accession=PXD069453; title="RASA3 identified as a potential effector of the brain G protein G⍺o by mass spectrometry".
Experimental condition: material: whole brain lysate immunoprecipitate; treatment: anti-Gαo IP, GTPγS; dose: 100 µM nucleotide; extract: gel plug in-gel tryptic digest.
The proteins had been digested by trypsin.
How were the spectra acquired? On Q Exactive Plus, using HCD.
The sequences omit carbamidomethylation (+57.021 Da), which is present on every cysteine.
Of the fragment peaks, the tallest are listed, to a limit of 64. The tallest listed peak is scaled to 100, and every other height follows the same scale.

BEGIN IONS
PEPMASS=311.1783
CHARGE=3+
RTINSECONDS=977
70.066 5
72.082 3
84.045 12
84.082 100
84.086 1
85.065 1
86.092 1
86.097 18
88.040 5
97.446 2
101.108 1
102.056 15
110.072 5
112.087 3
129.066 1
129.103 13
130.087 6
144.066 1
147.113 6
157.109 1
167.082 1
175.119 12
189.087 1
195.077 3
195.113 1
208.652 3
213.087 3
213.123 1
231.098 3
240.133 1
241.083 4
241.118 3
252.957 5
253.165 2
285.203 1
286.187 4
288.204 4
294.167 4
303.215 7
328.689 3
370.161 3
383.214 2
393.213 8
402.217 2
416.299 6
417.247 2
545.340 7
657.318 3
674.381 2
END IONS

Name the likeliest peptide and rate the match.
KEEELRK 0.98

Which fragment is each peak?
m/z 84.082: imm(K-NH3)
m/z 86.097: imm(L/I)
m/z 102.056: imm(E)
m/z 129.103: y1-H2O
m/z 84.045: imm(E-H2O)
m/z 393.213: b6^2
m/z 545.340: y4
m/z 303.215: y2
m/z 130.087: y1-NH3
m/z 147.113: y1
m/z 416.299: y3
m/z 286.187: y2-NH3
m/z 328.689: y5-H2O^2
m/z 241.118: b2-NH3
m/z 208.652: y3^2
m/z 370.161: b3-NH3
m/z 112.087: imm(R-NH3)
m/z 402.217: y6^2
m/z 674.381: y5
m/z 101.108: a1
m/z 240.133: b2-H2O
m/z 285.203: y2-H2O

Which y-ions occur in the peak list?
y1, y2, y3, y4, y5 and y6.

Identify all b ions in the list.
b6.

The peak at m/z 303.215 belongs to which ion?
The ion at m/z 303.215 is y2, corresponding to the last 2 residues (RK), charge 1+.